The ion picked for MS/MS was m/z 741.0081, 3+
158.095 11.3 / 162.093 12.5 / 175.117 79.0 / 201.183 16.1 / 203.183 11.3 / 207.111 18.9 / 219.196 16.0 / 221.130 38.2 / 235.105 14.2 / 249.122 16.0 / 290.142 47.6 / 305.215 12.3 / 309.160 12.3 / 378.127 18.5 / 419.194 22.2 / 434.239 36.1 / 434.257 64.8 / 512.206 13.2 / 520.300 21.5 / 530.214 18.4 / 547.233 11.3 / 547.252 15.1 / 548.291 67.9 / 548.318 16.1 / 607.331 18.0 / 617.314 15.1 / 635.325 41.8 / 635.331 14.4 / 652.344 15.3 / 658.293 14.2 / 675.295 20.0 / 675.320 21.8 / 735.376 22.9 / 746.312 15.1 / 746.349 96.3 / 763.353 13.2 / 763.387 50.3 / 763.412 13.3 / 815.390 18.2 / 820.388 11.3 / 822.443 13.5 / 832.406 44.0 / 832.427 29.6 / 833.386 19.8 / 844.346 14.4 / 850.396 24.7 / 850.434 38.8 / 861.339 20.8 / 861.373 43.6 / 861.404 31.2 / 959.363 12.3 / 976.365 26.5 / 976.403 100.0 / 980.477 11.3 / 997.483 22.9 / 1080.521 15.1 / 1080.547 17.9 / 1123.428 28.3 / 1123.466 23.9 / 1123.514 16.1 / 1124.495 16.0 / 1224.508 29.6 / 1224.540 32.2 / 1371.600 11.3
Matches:
1) [iTRAQ8plex]-ENSQSFTFDDAQQEDR (near certain)
Mods: an iTRAQ 8-plex tag on the N-terminus | Elemental formula: C85[13C]7H137N26[15N]O37 | Monoisotopic mass: 2219.9874 Da | Mass error: +6.8 ppm | Intensity explained: 61% | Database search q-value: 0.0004 | Order not shown by the fragments: none
Matched peaks:
158.095: y1-NH3
175.117: y1
221.130: internal FT-CO
249.122: internal FT
290.142: y2
305.215: whole tag
419.194: y3
434.257: b1
520.300: a2
530.214: y4-NH3
547.252: y4
548.291: b2
607.331: a3
617.314: b3-H2O
635.331: b3
675.295: y5
746.349: y6
763.387: b4
832.406: b5-H2O
833.386: b5-NH3
844.346: y7-NH3
850.434: b5
861.373: y7
959.363: y8-NH3
976.403: y8
980.477: b6-NH3
997.483: b6
1080.521: b7-H2O
1123.466: y9
1224.508: y10
1371.600: y11

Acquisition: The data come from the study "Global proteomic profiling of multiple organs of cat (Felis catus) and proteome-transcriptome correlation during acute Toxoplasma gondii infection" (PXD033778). The sample under study is from Felis catus. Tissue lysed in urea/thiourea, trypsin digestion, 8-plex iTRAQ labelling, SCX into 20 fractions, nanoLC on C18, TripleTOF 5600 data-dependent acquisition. The sample: time: 7 days post-infection. The protein sample was treated with trypsin for digestion. Note that the instrument was TripleTOF 5600.